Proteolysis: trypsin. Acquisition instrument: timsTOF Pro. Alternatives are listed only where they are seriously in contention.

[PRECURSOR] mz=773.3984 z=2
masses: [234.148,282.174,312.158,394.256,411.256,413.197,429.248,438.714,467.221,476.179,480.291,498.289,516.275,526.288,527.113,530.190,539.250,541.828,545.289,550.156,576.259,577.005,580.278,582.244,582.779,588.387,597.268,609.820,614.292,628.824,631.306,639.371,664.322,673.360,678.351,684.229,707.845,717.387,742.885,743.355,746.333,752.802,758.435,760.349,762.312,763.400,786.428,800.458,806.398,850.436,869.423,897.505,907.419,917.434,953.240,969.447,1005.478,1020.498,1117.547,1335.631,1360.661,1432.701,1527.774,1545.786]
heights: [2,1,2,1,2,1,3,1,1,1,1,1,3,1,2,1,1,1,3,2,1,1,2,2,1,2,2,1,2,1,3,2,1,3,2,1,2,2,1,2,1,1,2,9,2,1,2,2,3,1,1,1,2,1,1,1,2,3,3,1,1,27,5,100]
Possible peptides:
1. IPSIDLFEDSPANK	99%
Modifications: none
Calculated mass: 1544.7722 Da
Precursor error: +6.5 ppm
Bond coverage: 9 of 13
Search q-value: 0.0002
Measured neutral mass: 1544.782 Da
Residues the ladder does not order: S3-I4, P11-K14
Assignments: 411.256 (b4); 429.248 (y4); 516.275 (y5); 526.288 (b5); 631.306 (y6); 639.371 (b6); 673.360 (int(PSIDLF)); 707.845 (y13-18^2+); 760.349 (y7); 786.428 (b7); 907.419 (y8); 1020.498 (y9); 1117.547 (b10); 1335.631 (y12); 1432.701 (y13); 1545.786 (precursor)